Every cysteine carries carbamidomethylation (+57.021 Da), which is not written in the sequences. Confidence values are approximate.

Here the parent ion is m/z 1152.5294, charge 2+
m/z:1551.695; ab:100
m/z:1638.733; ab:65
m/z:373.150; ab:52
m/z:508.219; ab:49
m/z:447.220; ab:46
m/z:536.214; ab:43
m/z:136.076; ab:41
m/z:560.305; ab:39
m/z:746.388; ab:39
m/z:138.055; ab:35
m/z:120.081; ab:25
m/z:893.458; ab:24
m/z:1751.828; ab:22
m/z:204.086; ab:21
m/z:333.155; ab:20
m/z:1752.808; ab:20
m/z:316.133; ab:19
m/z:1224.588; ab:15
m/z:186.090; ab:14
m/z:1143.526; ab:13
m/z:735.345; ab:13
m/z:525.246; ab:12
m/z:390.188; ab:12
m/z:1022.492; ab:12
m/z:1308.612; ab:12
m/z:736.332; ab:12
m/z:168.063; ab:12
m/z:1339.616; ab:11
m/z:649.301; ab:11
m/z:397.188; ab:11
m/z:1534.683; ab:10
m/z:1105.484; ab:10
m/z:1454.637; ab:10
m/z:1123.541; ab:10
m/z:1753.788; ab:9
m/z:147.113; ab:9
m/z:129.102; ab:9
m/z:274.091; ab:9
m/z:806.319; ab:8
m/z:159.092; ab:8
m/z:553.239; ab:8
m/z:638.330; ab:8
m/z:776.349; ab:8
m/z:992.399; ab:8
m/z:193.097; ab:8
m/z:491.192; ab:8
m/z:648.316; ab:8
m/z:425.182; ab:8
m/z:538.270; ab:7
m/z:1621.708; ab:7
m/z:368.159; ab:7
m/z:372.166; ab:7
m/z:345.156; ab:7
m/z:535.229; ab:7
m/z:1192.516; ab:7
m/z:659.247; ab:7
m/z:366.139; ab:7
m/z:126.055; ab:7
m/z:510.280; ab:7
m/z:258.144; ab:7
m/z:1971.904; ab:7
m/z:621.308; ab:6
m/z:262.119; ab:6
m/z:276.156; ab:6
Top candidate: QGFGYLSPDDTTEFWLGNEK [almost certain, 99%]
Chemical formula: C105H146N24O35; Error: +2.6 ppm; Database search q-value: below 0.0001; Measured neutral mass: 2303.044 Da
Assignments:
m/z:1551.695; ab:100; annotation:y13+
m/z:1638.733; ab:65; annotation:y14+
m/z:373.150; ab:52; annotation:b4-NH3+
m/z:508.219; ab:49; annotation:n/a
m/z:447.220; ab:46; annotation:y4+
m/z:536.214; ab:43; annotation:b5-NH3+
m/z:136.076; ab:41; annotation:Imm-Y
m/z:560.305; ab:39; annotation:y5+
m/z:746.388; ab:39; annotation:y6+
m/z:138.055; ab:35; annotation:n/a
m/z:120.081; ab:25; annotation:Imm-F
m/z:893.458; ab:24; annotation:y7+
m/z:1751.828; ab:22; annotation:y15+
m/z:204.086; ab:21; annotation:n/a
m/z:333.155; ab:20; annotation:b3+
m/z:1752.808; ab:20; annotation:n/a
m/z:316.133; ab:19; annotation:b3-NH3+
m/z:1224.588; ab:15; annotation:y10+
m/z:186.090; ab:14; annotation:b2+
m/z:1143.526; ab:13; annotation:precursor-H2O++
m/z:735.345; ab:13; annotation:b7-H2O+
m/z:525.246; ab:12; annotation:a5+
m/z:390.188; ab:12; annotation:n/a
m/z:1022.492; ab:12; annotation:y8+
m/z:1308.612; ab:12; annotation:n/a
m/z:736.332; ab:12; annotation:b7-NH3+
m/z:168.063; ab:12; annotation:n/a
m/z:1339.616; ab:11; annotation:y11+
m/z:649.301; ab:11; annotation:b6-NH3+
m/z:397.188; ab:11; annotation:n/a
m/z:1534.683; ab:10; annotation:y13-NH3+
m/z:1105.484; ab:10; annotation:n/a
m/z:1454.637; ab:10; annotation:y12+
m/z:1123.541; ab:10; annotation:y9+
m/z:1753.788; ab:9; annotation:n/a
m/z:147.113; ab:9; annotation:y1+
m/z:129.102; ab:9; annotation:y1-H2O+
m/z:274.091; ab:9; annotation:n/a
m/z:806.319; ab:8; annotation:n/a
m/z:159.092; ab:8; annotation:Imm-W
m/z:553.239; ab:8; annotation:b5+
m/z:638.330; ab:8; annotation:n/a
m/z:776.349; ab:8; annotation:y13++
m/z:992.399; ab:8; annotation:n/a
m/z:193.097; ab:8; annotation:n/a
m/z:491.192; ab:8; annotation:n/a
m/z:648.316; ab:8; annotation:b6-H2O+
m/z:425.182; ab:8; annotation:internal-GFGY
m/z:538.270; ab:7; annotation:n/a
m/z:1621.708; ab:7; annotation:y14-NH3+
m/z:368.159; ab:7; annotation:internal-FGY
m/z:372.166; ab:7; annotation:b4-H2O+
m/z:345.156; ab:7; annotation:n/a
m/z:535.229; ab:7; annotation:b5-H2O+
m/z:1192.516; ab:7; annotation:n/a
m/z:659.247; ab:7; annotation:n/a
m/z:366.139; ab:7; annotation:n/a
m/z:126.055; ab:7; annotation:n/a
m/z:510.280; ab:7; annotation:n/a
m/z:258.144; ab:7; annotation:y2-H2O+
m/z:1971.904; ab:7; annotation:y17+
m/z:621.308; ab:6; annotation:n/a
m/z:262.119; ab:6; annotation:internal-GFG
m/z:276.156; ab:6; annotation:y2+

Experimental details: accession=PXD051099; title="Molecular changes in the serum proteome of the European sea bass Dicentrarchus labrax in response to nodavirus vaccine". This one is from Dicentrarchus labrax. Sample details: material: blood serum. Peptides were generated by digestion with trypsin. Tandem mass spectra were obtained on Orbitrap Exploris 480.